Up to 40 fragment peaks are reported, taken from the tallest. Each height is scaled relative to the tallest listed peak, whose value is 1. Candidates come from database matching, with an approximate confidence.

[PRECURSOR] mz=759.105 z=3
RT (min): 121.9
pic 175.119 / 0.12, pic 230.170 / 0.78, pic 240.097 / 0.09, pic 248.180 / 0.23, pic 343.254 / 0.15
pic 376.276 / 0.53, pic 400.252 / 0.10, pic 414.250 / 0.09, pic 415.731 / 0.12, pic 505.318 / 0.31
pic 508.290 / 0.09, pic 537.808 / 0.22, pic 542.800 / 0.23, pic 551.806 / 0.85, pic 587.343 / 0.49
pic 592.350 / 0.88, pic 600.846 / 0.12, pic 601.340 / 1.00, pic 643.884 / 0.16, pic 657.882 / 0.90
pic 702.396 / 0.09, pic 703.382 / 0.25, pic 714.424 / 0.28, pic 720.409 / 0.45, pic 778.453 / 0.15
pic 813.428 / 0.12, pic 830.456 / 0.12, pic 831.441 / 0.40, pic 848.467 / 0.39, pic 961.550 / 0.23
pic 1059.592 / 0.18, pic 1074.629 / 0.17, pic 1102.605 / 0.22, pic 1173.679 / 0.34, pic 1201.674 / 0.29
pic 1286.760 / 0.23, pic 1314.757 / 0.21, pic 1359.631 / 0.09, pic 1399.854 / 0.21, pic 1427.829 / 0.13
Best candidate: [+229.1629]-IARQESTSVLLQQSEK[+229.1629]
Estimated confidence: high
Competing matches: none close
Mods: a TMT 6/10/11-plex tag on the N-terminus and a TMT 6/10/11-plex tag on K16
Formula: C92[13C]8H173N25[15N]2O32
Calculated mass: 2274.2949 Da
Explained intensity: 84%
Cleavages seen: 11 of 15
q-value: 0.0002
Source protein: Desmoglein-2 (DSG2, Q14126)
Location: 546-561
Measured neutral mass: 2274.293 Da
Residues whose order the peaks leave open: A2-E5, S6-T7
Ions assigned:
  230.17 cleaved tag
  343.25 b1
  376.28 y1
  414.25 b5(2+)
  415.73 y5-18(2+)
  505.32 y2
  508.29 b7(2+)
  542.80 b8-18(2+)
  551.81 b8(2+)
  592.35 y3
  601.34 b9(2+)
  657.88 b10(2+)
  702.40 y4-18
  703.38 y4-17
  714.42 b11(2+)
  720.41 y4
  778.45 b12(2+)
  830.46 y5-18
  831.44 y5-17
  848.47 y5
  961.55 y6
  1074.63 y7
  1102.61 b8
  1173.68 a9
  1201.67 b9
  1286.76 a10
  1314.76 b10
  1399.85 a11
  1427.83 b11

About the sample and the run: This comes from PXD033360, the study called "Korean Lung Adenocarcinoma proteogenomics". Organism(s): Homo sapiens. Recorded for this sample: material: lung tissue; clinical group: never-smoker lung adenocarcinoma without EGFR or ALK alteration; extract: tryptic peptides, high-pH reversed-phase fraction, global proteome; fraction: 21. Digestion: trypsin. For these measurements the instrument was Q Exactive and fragmentation was done by HCD.